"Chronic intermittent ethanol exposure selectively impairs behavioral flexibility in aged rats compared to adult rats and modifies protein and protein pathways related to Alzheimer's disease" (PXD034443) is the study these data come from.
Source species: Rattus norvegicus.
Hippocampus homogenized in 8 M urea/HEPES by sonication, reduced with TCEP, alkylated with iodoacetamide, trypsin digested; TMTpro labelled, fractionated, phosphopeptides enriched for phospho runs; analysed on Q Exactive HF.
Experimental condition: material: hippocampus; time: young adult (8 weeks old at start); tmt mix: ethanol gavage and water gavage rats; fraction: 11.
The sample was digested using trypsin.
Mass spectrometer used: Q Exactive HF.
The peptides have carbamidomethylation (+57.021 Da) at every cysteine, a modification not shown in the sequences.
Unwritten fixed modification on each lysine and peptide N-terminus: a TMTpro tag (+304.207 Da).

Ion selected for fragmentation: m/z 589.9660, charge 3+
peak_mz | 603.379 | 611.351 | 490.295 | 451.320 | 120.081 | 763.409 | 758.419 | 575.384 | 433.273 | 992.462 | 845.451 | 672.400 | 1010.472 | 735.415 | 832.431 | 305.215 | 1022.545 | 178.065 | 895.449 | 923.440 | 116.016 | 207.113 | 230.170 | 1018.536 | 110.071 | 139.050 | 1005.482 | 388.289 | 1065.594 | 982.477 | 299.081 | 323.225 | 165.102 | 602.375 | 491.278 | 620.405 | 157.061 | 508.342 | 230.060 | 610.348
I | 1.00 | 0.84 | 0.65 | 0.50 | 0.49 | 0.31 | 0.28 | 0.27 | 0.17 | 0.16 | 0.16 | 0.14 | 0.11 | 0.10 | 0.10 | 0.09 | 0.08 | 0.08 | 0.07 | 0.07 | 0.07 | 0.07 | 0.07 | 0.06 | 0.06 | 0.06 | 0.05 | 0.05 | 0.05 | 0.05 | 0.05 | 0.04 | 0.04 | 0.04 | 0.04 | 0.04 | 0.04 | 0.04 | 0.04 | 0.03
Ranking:
1) QGLCCSFCK (prob. 0.99)
PTMs: only the fixed ones | Share of listed intensity explained: 81% | Order not fixed by the main ion series: none
Fragment annotation: 603.38: b3; 611.35: y2; 490.30: b2; 451.32: y1; 120.08: imm. F; 763.41: b4; 758.42: y3; 575.38: a3; 433.27: b1; 992.46: b6-H2O; 845.45: y4; 1010.47: b6; 735.42: a4; 305.22: tag ion; 895.45: a5; 923.44: b5; 1005.48: y5; 982.48: a6